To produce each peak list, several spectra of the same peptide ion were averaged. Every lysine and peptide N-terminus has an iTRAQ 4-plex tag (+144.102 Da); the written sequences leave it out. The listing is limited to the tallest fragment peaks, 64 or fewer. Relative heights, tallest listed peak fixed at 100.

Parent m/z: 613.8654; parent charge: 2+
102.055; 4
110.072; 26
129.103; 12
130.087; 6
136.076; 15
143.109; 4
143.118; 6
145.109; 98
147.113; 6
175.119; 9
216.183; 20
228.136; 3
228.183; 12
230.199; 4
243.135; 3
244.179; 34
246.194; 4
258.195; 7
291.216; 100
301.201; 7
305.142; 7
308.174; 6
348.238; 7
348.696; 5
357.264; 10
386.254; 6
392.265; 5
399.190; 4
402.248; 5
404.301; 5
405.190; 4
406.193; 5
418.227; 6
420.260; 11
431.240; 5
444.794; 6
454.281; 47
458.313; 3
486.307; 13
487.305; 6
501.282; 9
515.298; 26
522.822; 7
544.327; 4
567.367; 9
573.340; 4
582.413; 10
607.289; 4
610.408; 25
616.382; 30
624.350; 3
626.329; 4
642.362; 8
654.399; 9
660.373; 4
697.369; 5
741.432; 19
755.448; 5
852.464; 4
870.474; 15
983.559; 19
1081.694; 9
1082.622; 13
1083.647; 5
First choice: VIESSIYK 99%
Modifications: only the fixed ones | Calculated mass: 1225.7162 Da | Matched intensity: 57% | Bond coverage: 7 of 7 | Order not fixed by the main ion series: none
Peak annotations:
102.055; 4 = immonium E
110.072; 26 = n/a
129.103; 12 = n/a
130.087; 6 = n/a
136.076; 15 = immonium Y
143.109; 4 = n/a
143.118; 6 = n/a
145.109; 98 = cleaved tag
147.113; 6 = n/a
175.119; 9 = n/a
216.183; 20 = a_1
228.136; 3 = n/a
228.183; 12 = n/a
230.199; 4 = n/a
243.135; 3 = int(IE)
244.179; 34 = b_1
246.194; 4 = n/a
258.195; 7 = n/a
291.216; 100 = y_1
301.201; 7 = n/a
305.142; 7 = n/a
308.174; 6 = n/a
348.238; 7 = n/a
348.696; 5 = n/a
357.264; 10 = b_2
386.254; 6 = n/a
392.265; 5 = n/a
399.190; 4 = n/a
402.248; 5 = n/a
404.301; 5 = n/a
405.190; 4 = n/a
406.193; 5 = n/a
418.227; 6 = n/a
420.260; 11 = n/a
431.240; 5 = n/a
444.794; 6 = n/a
454.281; 47 = y_2
458.313; 3 = a_3
486.307; 13 = b_3
487.305; 6 = b_3+i
501.282; 9 = n/a
515.298; 26 = n/a
522.822; 7 = n/a
544.327; 4 = n/a
567.367; 9 = y_3
573.340; 4 = b_4
582.413; 10 = n/a
607.289; 4 = n/a
610.408; 25 = n/a
616.382; 30 = n/a
624.350; 3 = n/a
626.329; 4 = n/a
642.362; 8 = b_5-H2O
654.399; 9 = y_4
660.373; 4 = b_5
697.369; 5 = n/a
741.432; 19 = y_5
755.448; 5 = b_6-H2O
852.464; 4 = y_6-H2O
870.474; 15 = y_6
983.559; 19 = y_7
1081.694; 9 = n/a
1082.622; 13 = n/a
1083.647; 5 = n/a

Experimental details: Sample species: Plasmodium falciparum. Fragmentation = HCD.